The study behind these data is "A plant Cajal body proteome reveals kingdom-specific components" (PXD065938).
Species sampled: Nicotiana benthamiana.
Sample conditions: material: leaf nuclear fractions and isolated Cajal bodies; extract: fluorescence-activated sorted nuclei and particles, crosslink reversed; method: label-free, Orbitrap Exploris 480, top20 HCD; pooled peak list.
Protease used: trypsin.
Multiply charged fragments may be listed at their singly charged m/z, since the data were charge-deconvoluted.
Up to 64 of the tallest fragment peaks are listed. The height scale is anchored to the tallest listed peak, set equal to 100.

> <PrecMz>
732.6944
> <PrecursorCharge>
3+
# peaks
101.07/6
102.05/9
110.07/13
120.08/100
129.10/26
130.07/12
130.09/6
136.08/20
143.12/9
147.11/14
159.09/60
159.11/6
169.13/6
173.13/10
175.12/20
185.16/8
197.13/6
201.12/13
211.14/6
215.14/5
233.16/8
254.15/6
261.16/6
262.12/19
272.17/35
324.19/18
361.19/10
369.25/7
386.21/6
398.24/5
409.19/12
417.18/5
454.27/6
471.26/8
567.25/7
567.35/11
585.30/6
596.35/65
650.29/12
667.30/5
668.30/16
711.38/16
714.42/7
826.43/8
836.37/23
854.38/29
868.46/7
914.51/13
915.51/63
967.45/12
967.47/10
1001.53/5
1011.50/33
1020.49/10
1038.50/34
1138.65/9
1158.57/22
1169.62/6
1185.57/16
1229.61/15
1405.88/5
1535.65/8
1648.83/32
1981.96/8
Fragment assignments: 175.12 y1; 272.17 y2; 386.21 y3; 596.35 y5; 711.38 y6; 1011.50 y8; 1158.57 y9; 1229.61 y10; 567.25 b5; 668.30 b6; 854.38 b7; 967.47 b8; 1038.50 b9; 1185.57 b10; 650.29 b6-H2O; 836.37 b7-H2O; 1020.49 b9-H2O; 173.13 internal TV-CO; 201.12 internal TV; 211.14 internal PI; 110.07 immonium H; 120.08 immonium F; 159.09 immonium W
First choice: HDNTVTWLAFWNDPINPR (prob. 99%)
PTMs: none
Elemental formula: C101H142N28O28
Calculated monoisotopic mass: 2195.0548 Da
Precursor mass error: +3.0 ppm
Bond coverage: 11 of 17
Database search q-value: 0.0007
Precursor neutral mass: 2195.061 Da